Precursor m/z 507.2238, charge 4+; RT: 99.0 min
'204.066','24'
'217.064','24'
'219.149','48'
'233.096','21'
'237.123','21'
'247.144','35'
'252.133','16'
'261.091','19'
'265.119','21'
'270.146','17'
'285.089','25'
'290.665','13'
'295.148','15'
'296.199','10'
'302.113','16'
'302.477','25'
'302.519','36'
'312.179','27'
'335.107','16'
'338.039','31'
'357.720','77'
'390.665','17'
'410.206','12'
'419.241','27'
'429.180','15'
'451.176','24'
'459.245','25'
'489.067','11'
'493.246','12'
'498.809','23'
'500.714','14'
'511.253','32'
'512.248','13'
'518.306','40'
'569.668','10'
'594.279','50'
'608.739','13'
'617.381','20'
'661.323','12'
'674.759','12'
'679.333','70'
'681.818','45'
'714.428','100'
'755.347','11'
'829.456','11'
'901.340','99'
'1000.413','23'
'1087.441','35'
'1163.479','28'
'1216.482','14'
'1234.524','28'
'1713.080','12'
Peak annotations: a2 (219.149), b2 (247.144), internal TPA-H2O (252.133), internal TPA (270.146), y2-NH3 (295.148), y2 (312.179), b3 (410.206), internal PAME (429.180), y6²⁺ (451.176), y3 (459.245), b4-H2O (493.246), y7²⁺ (500.714), b4 (511.253), y9²⁺ (608.739), y6 (901.340), y7 (1000.413), y8 (1087.441), y9 (1216.482)
Sequence: FVYTPAMESVC[Cysteinyl]GYFHR (confidence 0.90)
Mods: cysteinylation on C11
Calculated monoisotopic mass: 2024.8583 Da
Precursor mass error: +3.8 ppm
Explained intensity: 34%
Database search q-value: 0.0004
Source protein: Metalloproteinase inhibitor 1 (TIMP1, P01033)
Protein positions: 83-98

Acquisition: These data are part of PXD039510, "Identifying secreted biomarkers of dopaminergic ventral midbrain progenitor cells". Organism of origin: Homo sapiens. Conditions of this sample: method: label-free LC-MS/MS, Q Exactive HF-X. The digest was prepared with trypsin. Frag. method: HCD.